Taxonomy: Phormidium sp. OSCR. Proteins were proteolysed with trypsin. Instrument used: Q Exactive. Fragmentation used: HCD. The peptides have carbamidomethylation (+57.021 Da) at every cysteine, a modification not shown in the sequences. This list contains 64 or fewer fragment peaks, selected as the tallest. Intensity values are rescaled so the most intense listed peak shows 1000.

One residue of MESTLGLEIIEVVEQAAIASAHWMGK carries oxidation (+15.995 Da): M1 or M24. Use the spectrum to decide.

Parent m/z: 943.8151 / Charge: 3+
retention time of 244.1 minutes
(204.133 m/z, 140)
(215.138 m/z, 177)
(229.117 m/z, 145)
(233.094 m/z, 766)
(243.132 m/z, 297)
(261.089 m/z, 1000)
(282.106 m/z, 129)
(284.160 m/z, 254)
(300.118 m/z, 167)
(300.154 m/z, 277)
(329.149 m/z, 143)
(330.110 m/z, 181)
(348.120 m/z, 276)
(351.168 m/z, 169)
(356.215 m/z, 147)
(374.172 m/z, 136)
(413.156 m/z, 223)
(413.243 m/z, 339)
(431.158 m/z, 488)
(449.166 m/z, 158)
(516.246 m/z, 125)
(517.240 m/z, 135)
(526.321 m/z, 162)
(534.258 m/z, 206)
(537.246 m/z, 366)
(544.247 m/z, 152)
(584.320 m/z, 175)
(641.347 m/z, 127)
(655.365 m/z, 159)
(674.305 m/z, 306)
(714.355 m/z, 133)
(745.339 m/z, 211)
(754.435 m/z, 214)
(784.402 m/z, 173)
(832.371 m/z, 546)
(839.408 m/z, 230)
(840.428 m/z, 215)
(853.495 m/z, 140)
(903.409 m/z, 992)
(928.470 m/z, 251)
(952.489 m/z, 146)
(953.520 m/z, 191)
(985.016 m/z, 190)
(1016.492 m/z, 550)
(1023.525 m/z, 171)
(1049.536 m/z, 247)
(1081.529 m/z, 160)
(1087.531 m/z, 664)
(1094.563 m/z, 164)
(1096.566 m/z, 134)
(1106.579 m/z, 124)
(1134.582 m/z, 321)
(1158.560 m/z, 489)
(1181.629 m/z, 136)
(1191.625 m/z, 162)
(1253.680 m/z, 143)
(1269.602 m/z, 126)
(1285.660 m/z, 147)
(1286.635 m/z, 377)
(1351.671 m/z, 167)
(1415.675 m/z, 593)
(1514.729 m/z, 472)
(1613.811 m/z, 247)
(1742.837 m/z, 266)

The site turns out to be M24: MESTLGLEIIEVVEQAAIASAHWM(ox)GK. The assignment to M24 agrees with b(2) at 261.089, y(8) at 903.409 and y(10) at 1087.531, while the assignment to M1 does not.

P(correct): 99%
What each peak is: b(2) 261.09; y(8) 903.41; a(2) 233.09; y(10) 1087.53; y(13) 1415.68; y(9) 1016.49; y(7) 832.37; y(11) 1158.56; b(4)-H2O 431.16; y(14) 1514.73; y(12) 1286.64; y(4) 537.25; y(21)^2+ 1134.58; y(5) 674.31; LE internal 243.13; GLE internal 300.15; b(3) 348.12; y(16) 1742.84; y(17)^2+ 928.47; y(19)^2+ 1049.54; y(15) 1613.81; y(8)-CH4SO 839.41; y(6) 745.34; y(18)^2+ 985.02; b(3)-H2O 330.11; TL internal 215.14; y(10)-CH4SO 1023.53; y(3) 351.17; y(13)-CH4SO 1351.67; y(11)-CH4SO 1094.56; b(4) 449.17; b(5)-H2O 544.25; LEI internal 356.22; y(9)-CH4SO 952.49; EV internal 229.12; y(2) 204.13; b(7)-H2O 714.36; y(12)-NH3 1269.60